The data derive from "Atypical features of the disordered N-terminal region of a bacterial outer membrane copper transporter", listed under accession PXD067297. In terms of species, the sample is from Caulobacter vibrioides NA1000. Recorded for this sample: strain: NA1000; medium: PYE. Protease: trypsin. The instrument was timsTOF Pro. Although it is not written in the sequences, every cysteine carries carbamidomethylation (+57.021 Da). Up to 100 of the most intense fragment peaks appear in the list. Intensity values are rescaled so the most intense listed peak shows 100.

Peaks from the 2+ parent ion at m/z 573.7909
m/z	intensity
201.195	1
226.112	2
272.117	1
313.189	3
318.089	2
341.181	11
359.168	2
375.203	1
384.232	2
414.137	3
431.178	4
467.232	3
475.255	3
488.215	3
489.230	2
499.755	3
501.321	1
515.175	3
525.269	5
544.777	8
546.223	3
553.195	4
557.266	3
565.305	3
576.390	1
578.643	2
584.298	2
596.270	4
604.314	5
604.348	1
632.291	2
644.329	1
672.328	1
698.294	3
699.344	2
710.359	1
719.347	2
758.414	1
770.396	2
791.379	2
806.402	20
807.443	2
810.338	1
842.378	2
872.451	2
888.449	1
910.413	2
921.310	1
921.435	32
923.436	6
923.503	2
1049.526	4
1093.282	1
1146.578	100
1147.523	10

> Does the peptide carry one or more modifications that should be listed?
None to report.

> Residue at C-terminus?
Arginine, symbol R.

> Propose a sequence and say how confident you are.
1) PKDPLEYER (0.98)

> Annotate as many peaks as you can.
313.19 a3, 341.18 b3, 467.23 y3, 525.27 y8(2+), 596.27 y4, 632.29 internal PLEYE, 806.40 y6, 921.44 y7, 1049.53 y8, 1146.58 parent